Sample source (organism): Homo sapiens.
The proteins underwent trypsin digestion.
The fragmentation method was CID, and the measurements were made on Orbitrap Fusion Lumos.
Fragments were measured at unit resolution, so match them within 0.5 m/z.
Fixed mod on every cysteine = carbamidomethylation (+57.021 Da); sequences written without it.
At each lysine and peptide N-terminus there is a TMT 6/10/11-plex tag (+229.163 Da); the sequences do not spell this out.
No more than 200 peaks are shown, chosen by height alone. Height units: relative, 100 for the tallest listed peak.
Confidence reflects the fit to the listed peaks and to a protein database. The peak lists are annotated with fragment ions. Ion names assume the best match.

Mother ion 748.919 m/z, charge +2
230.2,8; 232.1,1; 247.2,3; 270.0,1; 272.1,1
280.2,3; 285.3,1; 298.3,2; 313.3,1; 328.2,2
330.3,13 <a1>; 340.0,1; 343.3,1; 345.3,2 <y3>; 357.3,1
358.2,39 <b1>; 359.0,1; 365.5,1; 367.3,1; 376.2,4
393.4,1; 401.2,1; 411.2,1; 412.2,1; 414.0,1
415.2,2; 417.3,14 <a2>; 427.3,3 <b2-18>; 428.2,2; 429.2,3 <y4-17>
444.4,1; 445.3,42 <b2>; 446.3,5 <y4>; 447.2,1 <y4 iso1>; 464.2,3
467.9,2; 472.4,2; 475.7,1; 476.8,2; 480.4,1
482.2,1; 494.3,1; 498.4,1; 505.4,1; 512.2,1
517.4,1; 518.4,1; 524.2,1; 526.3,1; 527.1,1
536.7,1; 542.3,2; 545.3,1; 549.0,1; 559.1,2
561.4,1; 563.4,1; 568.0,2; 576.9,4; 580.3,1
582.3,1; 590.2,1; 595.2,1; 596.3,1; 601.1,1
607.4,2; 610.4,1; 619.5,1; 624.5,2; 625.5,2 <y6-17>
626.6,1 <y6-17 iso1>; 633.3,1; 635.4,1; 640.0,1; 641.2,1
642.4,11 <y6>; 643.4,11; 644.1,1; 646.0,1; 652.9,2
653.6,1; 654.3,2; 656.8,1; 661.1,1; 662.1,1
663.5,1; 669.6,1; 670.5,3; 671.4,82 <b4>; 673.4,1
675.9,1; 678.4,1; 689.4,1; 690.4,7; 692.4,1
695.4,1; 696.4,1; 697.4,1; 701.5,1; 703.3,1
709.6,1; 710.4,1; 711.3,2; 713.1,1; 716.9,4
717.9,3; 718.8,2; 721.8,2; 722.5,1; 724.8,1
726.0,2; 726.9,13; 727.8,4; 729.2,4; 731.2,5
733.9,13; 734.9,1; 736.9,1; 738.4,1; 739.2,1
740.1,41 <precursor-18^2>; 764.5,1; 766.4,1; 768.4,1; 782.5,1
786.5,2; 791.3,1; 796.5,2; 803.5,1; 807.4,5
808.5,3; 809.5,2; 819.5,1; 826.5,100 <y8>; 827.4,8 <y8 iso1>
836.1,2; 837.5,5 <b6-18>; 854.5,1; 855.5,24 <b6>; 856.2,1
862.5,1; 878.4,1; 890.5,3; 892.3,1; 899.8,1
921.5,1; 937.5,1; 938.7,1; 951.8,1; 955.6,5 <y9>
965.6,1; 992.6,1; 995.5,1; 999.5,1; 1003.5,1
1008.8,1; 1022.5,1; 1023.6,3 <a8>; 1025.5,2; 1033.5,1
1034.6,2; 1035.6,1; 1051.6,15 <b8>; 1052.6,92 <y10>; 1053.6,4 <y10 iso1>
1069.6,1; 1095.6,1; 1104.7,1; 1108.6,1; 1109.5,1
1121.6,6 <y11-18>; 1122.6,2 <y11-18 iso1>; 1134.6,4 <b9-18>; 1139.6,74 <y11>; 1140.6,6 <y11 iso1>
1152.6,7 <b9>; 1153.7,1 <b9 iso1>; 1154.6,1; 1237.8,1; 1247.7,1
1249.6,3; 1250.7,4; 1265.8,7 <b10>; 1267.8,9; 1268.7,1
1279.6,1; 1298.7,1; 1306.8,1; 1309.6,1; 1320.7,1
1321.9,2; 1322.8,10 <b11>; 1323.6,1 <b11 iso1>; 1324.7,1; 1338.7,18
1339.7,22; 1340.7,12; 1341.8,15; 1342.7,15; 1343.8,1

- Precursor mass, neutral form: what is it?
  1495.823 Da, from (m/z − 1.00728) × 2.

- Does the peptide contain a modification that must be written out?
  No modifications to list.

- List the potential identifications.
  QSPEPSPVTLGR
Reliability: 0.99
Not ruled out: none in contention

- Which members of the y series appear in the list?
  y3, y4, y6, y8, y9, y10 and y11.

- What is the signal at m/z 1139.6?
  The identity of the m/z 1139.6 peak is y11: the last 11 residues (SPEPSPVTLGR), charge 1+.

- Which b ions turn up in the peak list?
  b1, b2, b4, b6, b8, b9, b10 and b11.